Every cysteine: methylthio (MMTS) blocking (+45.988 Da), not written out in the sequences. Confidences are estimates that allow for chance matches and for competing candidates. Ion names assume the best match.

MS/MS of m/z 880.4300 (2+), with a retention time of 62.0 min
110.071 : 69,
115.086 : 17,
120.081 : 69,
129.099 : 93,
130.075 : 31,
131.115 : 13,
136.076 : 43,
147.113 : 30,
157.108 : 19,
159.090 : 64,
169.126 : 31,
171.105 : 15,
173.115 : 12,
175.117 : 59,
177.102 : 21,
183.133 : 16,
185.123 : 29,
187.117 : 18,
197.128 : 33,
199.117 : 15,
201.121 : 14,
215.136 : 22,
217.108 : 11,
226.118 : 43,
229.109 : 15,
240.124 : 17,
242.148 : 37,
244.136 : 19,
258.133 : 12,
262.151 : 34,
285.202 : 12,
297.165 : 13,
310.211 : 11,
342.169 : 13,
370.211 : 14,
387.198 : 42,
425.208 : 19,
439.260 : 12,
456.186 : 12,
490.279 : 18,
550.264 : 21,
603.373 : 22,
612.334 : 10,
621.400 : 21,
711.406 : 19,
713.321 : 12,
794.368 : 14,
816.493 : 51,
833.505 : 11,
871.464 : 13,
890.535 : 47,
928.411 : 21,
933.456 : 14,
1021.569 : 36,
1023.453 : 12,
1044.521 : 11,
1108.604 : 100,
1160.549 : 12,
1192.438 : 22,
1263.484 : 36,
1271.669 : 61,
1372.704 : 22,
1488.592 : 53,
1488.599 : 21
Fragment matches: 175.117 is y1 +R; 603.373 is y5; 890.535 is y8 +SSI; 1021.569 is y9 +M; 1108.604 is y10 +S; 1271.669 is y11 +Y; 1372.704 is y12 +T; 157.108 is y1-H2O; 136.076 is imm Y
Leading candidate: ASDNTYSMSSILTLTR, high
Modified residues: none; Chemical formula: C73H122N20O28S; Error: -0.2 ppm; Explained intensity: 23%; Protein: Ig kappa chain C region, A allele (EOD39_11811, A0A444UMU8); Protein positions: 78-93; Precursor neutral mass: 1758.845 Da; Stretches of unproven order: A1-N4, S9-I11, L12-T15

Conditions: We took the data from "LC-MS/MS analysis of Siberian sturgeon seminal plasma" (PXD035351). Source organism: Acipenser baerii. Peptides were produced with trypsin as the protease. The mass spectrometer used for acquisition was Orbitrap Exploris 480.